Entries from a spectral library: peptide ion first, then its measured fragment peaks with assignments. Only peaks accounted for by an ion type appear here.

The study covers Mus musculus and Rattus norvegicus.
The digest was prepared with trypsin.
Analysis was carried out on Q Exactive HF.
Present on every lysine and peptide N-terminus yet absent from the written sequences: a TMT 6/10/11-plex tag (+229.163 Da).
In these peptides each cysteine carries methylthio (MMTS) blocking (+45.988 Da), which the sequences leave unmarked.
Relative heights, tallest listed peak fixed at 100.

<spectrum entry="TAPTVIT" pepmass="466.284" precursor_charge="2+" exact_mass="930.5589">
<mz_array>120.0649 215.1371 230.1686 233.1480 303.2209 331.2156 374.2576 384.2418 402.2523 499.3040 572.3566 582.3411 600.3517 671.4247 681.4100 699.4197 812.5031</mz_array>
<intensity_array>14 7 36 13 23 61 24 8 98 8 17 56 79 51 14 100 5</intensity_array>
<annotation>"y(1)" "y(2)-H2O" "tag ion" "y(2)" "a(1)" "b(1)" "a(2)" "b(2)-H2O" "b(2)" "b(3)" "a(4)" "b(4)-H2O" "b(4)" "a(5)" "b(5)-H2O" "b(5)" "b(6)"</annotation>
</spectrum>
ID confidence: 99%

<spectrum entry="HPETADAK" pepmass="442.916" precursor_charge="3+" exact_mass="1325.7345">
<mz_array>110.0709 145.0962 159.0752 173.0915 184.1172 187.0702 199.1064 227.1012 230.1685 297.1636 310.1377 328.1473 338.6816 339.2313 347.6873 367.2265 376.2732 440.7188 447.3097 471.7550 562.3364 565.3289 593.3207 633.3730 694.3685 734.4207</mz_array>
<intensity_array>12 2 3 2 2 2 16 13 100 12 7 3 15 28 12 87 31 7 42 3 35 3 9 13 2 19</intensity_array>
<annotation>"Imm-H" "internal TA-CO" "internal AD-CO" "internal TA" "b(1)²⁺" "internal AD" "internal PE-CO" "internal PE" "tag ion" "b(3)²⁺" "internal PET-H2O" "internal PET" "b(4)-H2O²⁺" "a(1)" "b(4)²⁺" "b(1)" "y(1)" "b(6)²⁺" "y(2)" "y(7)-H2O²⁺" "y(3)" "a(3)" "b(3)" "y(4)" "b(4)" "y(5)"</annotation>
</spectrum>
ID confidence: 99%

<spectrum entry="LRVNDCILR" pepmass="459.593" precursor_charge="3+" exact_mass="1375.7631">
<mz_array>112.0863 158.0914 175.1180 230.1687 250.1795 271.1745 288.2012 315.2568 343.2518 401.2843 414.2484 482.3256 488.7461 545.2883 550.2802 581.3932 601.8309 665.3090 779.3480</mz_array>
<intensity_array>18 27 64 100 12 14 17 14 19 13 43 36 25 20 17 12 5 7 12</intensity_array>
<annotation>"Imm-R-NH3" "y(1)-NH3" "y(1)" "tag ion" "b(2)²⁺" "y(2)-NH3" "y(2)" "a(1)" "b(1)" "y(3)" "b(5)²⁺" "b(2)-NH3" "b(6)²⁺" "b(7)²⁺" "y(4)" "b(3)-NH3" "b(8)²⁺" "y(5)" "y(6)"</annotation>
</spectrum>
ID confidence: 99%

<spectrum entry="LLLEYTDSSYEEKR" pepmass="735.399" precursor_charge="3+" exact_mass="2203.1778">
<mz_array>112.0864 136.0749 158.0912 175.1179 199.1792 215.1378 227.1736 230.1687 243.1323 247.1060 265.1160 266.6901 293.1116 315.2570 331.2108 343.2518 356.2159 428.3407 456.3352 541.4243 564.2945 569.4198 621.8080 661.4167 670.4657 698.4623 729.3937 729.7289 753.8636 773.4297 818.3852 861.5279 874.9259 931.4712 931.9675 1015.5342 1016.0277 1023.5242 1077.6018 1127.5919</mz_array>
<intensity_array>3 48 3 25 12 3 7 100 3 3 4 19 3 32 2 46 2 8 31 3 56 13 3 3 3 24 8 15 11 3 8 8 11 15 19 4 9 9 18 3</intensity_array>
<annotation>"Imm-R-NH3" "Imm-Y" "y(1)-NH3" "y(1)" "internal LL-CO" "internal LE-CO" "internal LL" "tag ion" "internal LE" "internal YT-H2O" "internal YT" "y(2)²⁺" "internal EY" "a(1)" "y(3)²⁺" "b(1)" "internal LLE" "a(2)" "b(2)" "a(3)" "y(7)²⁺" "b(3)" "y(8)²⁺" "y(3)" "a(4)" "b(4)" "precursor-H2O³⁺" "precursor-H2O³⁺ iso1" "y(10)²⁺" "y(4)-NH3" "y(11)²⁺" "b(5)" "y(12)²⁺" "y(13)²⁺" "y(13)²⁺ iso1" "b(13)²⁺" "b(13)²⁺ iso1" "y(6)-NH3" "b(7)" "y(7)"</annotation>
</spectrum>
ID confidence: 99%